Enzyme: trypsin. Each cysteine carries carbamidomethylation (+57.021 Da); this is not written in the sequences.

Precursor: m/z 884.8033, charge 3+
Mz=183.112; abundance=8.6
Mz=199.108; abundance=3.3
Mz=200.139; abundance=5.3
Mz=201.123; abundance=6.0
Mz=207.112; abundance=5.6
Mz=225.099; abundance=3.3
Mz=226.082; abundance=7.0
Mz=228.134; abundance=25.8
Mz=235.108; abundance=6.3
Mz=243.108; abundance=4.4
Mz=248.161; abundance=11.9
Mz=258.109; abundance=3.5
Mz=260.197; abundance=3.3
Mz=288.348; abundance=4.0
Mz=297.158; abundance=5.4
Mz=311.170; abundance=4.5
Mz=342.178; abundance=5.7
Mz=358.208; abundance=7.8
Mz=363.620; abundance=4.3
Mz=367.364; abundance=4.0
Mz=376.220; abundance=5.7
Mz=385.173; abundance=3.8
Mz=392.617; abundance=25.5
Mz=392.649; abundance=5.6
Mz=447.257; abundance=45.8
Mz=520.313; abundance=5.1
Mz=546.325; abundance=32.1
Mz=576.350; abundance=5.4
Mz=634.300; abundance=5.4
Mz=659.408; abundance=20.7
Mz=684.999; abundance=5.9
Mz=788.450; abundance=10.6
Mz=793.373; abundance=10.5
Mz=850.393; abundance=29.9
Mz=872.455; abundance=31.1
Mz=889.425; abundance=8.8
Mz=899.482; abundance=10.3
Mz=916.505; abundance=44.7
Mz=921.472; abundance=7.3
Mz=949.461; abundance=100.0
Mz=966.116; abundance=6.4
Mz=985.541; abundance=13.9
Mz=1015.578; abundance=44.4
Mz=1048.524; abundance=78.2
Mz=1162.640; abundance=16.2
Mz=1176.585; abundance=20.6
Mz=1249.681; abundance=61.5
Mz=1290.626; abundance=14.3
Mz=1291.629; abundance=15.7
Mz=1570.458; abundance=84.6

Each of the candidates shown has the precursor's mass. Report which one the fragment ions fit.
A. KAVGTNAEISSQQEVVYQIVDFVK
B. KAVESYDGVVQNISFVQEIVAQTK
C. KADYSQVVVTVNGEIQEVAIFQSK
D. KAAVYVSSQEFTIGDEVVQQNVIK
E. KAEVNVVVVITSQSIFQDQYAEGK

Option B: KAVESYDGVVQNISFVQEIVAQTK. Series b and y, matched ions: 1 for A, 17 for B, 2 for C, 2 for D and 1 for E.

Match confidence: 99%
Annotated peaks: b2-NH3 at 183.11 | b2 at 200.14 | int IS at 201.12 | int SF-CO at 207.11 | int VQ at 228.13 | int SF at 235.11 | int QN at 243.11 | y2 at 248.16 | int QE at 258.11 | int VQN at 342.18 | y3-H2O at 358.21 | y3 at 376.22 | y4 at 447.26 | y5 at 546.33 | y6 at 659.41 | y7 at 788.45 | b7 at 793.37 | b8 at 850.39 | y8-NH3 at 899.48 | y8 at 916.51 | a9 at 921.47 | b9 at 949.46 | y9 at 1015.58 | b10 at 1048.52 | y10 at 1162.64 | b11 at 1176.59 | y11 at 1249.68 | b12 at 1290.63 | b12 M+1 at 1291.63